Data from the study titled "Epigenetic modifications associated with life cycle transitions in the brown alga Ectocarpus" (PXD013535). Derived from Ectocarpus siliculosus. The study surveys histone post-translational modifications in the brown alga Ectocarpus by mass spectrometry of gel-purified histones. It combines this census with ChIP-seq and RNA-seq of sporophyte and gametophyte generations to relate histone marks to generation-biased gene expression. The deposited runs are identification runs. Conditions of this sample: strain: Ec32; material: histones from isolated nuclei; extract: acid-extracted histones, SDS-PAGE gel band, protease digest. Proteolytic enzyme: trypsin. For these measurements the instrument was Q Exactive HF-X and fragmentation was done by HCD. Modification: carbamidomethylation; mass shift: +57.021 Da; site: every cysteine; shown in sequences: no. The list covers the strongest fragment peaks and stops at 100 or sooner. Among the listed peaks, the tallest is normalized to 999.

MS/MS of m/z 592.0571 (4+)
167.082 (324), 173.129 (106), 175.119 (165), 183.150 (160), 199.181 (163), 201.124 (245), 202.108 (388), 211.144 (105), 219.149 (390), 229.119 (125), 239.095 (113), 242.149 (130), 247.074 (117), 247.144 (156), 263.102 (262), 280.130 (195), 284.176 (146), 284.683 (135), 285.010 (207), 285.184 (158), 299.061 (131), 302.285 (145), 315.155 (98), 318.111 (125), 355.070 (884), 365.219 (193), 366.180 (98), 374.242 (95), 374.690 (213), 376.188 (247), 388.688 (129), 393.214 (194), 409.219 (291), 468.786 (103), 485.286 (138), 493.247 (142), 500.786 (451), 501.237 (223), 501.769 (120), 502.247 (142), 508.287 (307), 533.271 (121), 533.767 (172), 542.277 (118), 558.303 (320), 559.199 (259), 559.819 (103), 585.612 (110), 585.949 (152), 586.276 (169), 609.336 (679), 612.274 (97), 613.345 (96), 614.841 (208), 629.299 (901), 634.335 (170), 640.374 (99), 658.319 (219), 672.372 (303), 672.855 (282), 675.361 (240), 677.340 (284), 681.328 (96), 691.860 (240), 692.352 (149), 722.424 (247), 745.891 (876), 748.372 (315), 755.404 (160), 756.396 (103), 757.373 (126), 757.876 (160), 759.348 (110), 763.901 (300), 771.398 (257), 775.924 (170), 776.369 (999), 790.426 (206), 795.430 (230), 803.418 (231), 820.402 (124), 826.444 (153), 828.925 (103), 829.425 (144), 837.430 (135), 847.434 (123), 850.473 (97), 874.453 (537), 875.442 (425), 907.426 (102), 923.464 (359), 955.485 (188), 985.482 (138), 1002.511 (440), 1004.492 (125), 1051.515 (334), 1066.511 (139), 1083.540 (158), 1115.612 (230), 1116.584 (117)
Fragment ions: {"675.361": "y5+", "803.418": "y6+ +Q", "874.453": "y7+ +A", "1002.511": "y8+ +Q", "501.769": "y8++", "1115.612": "y9+ +L", "558.303": "y9++", "614.841": "y10++ +I", "745.891": "y12++ +FD", "795.430": "y13++ +V", "501.237": "b4+", "629.299": "b5+ +Q", "315.155": "b5++", "776.369": "b6+ +F", "388.688": "b6++", "875.442": "b7+ +V", "658.319": "y5-NH3+", "985.482": "y8-NH3+", "493.247": "y8-NH3++", "612.274": "b5-NH3+", "759.348": "b6-NH3+", "1004.492": "b8-H2O+", "837.430": "b14-NH3++", "748.372": "a6+", "376.188": "internal FDI"}
Call: QRTDQFVFDILQAQGRWEK, 99%
Modifications: none
Chemical formula: C106H161N31O31
Precursor mass error: +0.8 ppm
Matched intensity: 34%
Bond coverage: 10 of 18
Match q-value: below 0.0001
Taxon: Ectocarpus siliculosus
Precursor neutral mass: 2364.199 Da
Residues the ladder does not order: Q1-D4, F8-D9, G15-K19
Probable second peptide in the scan: VFYRDIEQLTVYAR (3+, m/z 591.65): y1+ 175.119, b2+ 247.144, y3+ 409.219, y4+ 508.287, y5+ 609.336, y6+ 722.424, b7+ 923.464